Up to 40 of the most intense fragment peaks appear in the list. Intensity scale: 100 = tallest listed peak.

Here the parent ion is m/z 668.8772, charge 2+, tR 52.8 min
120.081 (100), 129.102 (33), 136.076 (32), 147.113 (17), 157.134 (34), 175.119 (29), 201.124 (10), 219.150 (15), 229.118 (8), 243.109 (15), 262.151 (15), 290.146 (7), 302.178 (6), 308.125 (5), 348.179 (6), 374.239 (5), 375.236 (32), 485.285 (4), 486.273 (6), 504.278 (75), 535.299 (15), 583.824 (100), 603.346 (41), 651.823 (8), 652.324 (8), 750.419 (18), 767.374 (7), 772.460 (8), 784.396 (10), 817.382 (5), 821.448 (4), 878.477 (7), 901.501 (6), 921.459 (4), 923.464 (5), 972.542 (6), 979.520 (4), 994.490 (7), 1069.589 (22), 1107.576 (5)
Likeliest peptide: LGPPAEGEVIQVK
Probability correct: 0.99
Mods: none | Elemental formula: C60H101N15O19 | Explained intensity: 28% | Bond coverage: 7 of 12 | Protein: Lysine-specific demethylase 4C (Kdm4c, Q8VCD7) | Location: 932-944 | Observed mass: 1335.740 Da
Peak assignments: 129.102 y1-H2O, 147.113 y1, 374.239 y3, 535.299 y10 2+, 583.824 y11 2+, 772.460 y7, 901.501 y8, 972.542 y9, 1069.589 y10

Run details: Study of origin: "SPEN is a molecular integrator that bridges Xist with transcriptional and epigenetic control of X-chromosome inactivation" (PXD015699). In terms of species, the sample is from Mus musculus. The sample: material: nuclear extract; extract: GFP-trap immunoprecipitate. Digestion: trypsin. Spectra were acquired by HCD fragmentation; the instrument was Q Exactive HF-X.